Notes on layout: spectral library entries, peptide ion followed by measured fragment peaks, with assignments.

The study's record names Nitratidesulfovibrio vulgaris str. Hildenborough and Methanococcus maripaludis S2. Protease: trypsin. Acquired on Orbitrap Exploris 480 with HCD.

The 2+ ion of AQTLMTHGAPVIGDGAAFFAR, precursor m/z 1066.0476
110.0718 = 48 immonium H; 118.4540 = 57;
118.4977 = 38; 118.5095 = 87;
118.5654 = 38; 135.6335 = 30;
175.1192 = 84 y1; 195.0883 = 30 int(HG);
200.1036 = 90 b2; 215.1394 = 34 int(TL);
239.1145 = 38 int(TH); 266.1260 = 39 int(HGA);
283.1411 = 79 b3-H2O; 301.1520 = 155 b3;
367.1737 = 50 int(THGA); 393.2283 = 45 y3;
396.2250 = 122 b4-H2O; 414.2368 = 99 b4;
469.2760 = 37; 498.2109 = 33;
540.3006 = 31 y4; 545.2803 = 48 b5;
549.3203 = 39; 611.3248 = 55;
628.3129 = 76 b6-H2O; 646.3257 = 71 b6;
737.3788 = 36; 739.3903 = 491 y7;
743.3867 = 195 y15 2+; 744.3785 = 44;
755.3878 = 125 a7; 765.3742 = 134 b7-H2O;
783.3851 = 162 b7; 793.9099 = 107 y16 2+;
821.4707 = 39; 822.4014 = 31 b8-H2O;
840.4067 = 205 b8; 854.4167 = 29 y8;
859.4283 = 61 y17 2+; 883.4496 = 100 a9;
893.4312 = 61 b9-H2O; 894.4218 = 39 b9-NH3;
903.5033 = 35; 911.4432 = 738 b9;
915.9783 = 60 y18 2+; 916.4729 = 92 y18 2+ iso1;
966.4955 = 99 y19 2+; 1024.5255 = 107 y10;
1035.5303 = 43; 1048.5397 = 67;
1049.0219 = 43; 1049.5765 = 35;
1057.0475 = 148 precursor-H2O 2+; 1057.5416 = 242 precursor-NH3 2+;
1107.5631 = 68 b11; 1220.6465 = 1000 b12;
1291.6838 = 182 y13; 1348.7069 = 595 y14;
1392.7015 = 108 b14; 1485.7638 = 229 y15;
1586.8114 = 153 y16; 1588.7955 = 34;
1717.8658 = 55 y17; 1718.8372 = 56
P(correct): 99%

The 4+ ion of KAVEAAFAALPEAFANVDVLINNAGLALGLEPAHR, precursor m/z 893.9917
120.0812 = 237 immonium F; 129.1027 = 44;
175.1196 = 98 y1; 199.1085 = 80 int(PE-CO);
219.1138 = 45 int(AF); 227.1037 = 308 int(PE);
298.1411 = 349 int(PEA); 312.1793 = 46 y2;
328.1885 = 57 int(DVL); 394.7207 = 122 b8 2+;
417.2149 = 56; 430.2397 = 93 b9 2+;
445.2100 = 74 int(PEAF); 480.2701 = 438 y4;
486.7819 = 50 b10 2+; 516.2471 = 69 int(PEAFA);
541.2948 = 43; 570.3271 = 108 b6;
599.8300 = 71 b12 2+; 609.3135 = 166 y5;
630.2905 = 82 int(PEAFAN); 635.3491 = 92 b13 2+;
660.3465 = 42; 699.3624 = 40;
708.8838 = 39 b14 2+; 716.8885 = 90 y14 2+;
717.3943 = 231 b7; 722.3975 = 96 y6;
729.3599 = 99; 734.8793 = 63;
763.3901 = 39; 773.4319 = 134 y15 2+;
779.4199 = 486 y7; 788.4341 = 289 b8;
829.9747 = 136 y16 2+; 844.3834 = 80;
850.9589 = 69 b17 2+; 859.4717 = 768 b9;
867.8066 = 86 y25 3+; 879.5109 = 86 y17 2+;
928.5148 = 61 y18-NH3 2+; 937.0236 = 323 y18 2+;
943.4598 = 82; 944.5641 = 65 a10;
963.5423 = 285 y9; 972.5563 = 1000 b10;
986.5565 = 103 y19 2+; 1043.5841 = 181 y20 2+;
1056.5421 = 72; 1076.6239 = 60 y10;
1079.1042 = 136 y21 2+; 1133.6473 = 238 y11;
1152.6343 = 126 y22 2+; 1169.6211 = 50;
1188.1562 = 74 y23 2+; 1198.6548 = 47 b12;
1204.6857 = 96 y12; 1252.6737 = 41 y24 2+;
1269.6897 = 91 b13; 1292.6914 = 86 y25-NH3 2+;
1301.2031 = 311 y25 2+; 1318.7299 = 73 y13;
1432.7758 = 155 y14; 1545.8571 = 59 y15
P(correct): 99%

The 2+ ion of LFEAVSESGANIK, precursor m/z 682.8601
110.0710 = 40; 114.5033 = 38;
120.0808 = 103 immonium F; 129.1026 = 311 y1-H2O;
130.0861 = 75 y1-NH3; 136.0760 = 199;
147.1130 = 201 y1; 183.1503 = 85;
201.1231 = 71; 207.1131 = 397;
211.1454 = 80; 226.1184 = 71;
233.1658 = 146 a2; 235.1081 = 363;
248.1613 = 114; 261.1603 = 104 b2;
336.1560 = 134; 358.1366 = 66;
390.2012 = 50 b3; 444.2421 = 41;
473.2712 = 57; 495.2624 = 136;
498.2324 = 54; 506.7437 = 48;
515.2267 = 58; 515.7533 = 564;
544.2571 = 81 y11-NH3 2+; 557.2673 = 110;
566.2772 = 370; 589.3245 = 67 y6;
627.3287 = 51; 638.7986 = 40;
639.2927 = 52; 647.8033 = 76;
654.3785 = 45; 658.3228 = 79;
661.3114 = 60; 665.3273 = 58;
674.3228 = 261; 733.3637 = 269;
805.3978 = 308 y8; 893.3749 = 57;
896.4594 = 59; 902.4085 = 96 b9-H2O;
904.4766 = 71 y9; 933.4450 = 125;
946.4729 = 76; 975.5077 = 89 y10;
1008.5049 = 49; 1012.4839 = 58;
1030.4991 = 1000; 1030.7762 = 40;
1043.5197 = 87; 1047.4481 = 60;
1087.5232 = 49 b11-H2O; 1090.5011 = 161;
1104.5437 = 114 y11; 1109.5382 = 39;
1113.5359 = 40; 1118.5011 = 143;
1131.5520 = 267; 1191.5503 = 101;
1201.5212 = 41; 1219.5502 = 88
P(correct): 99%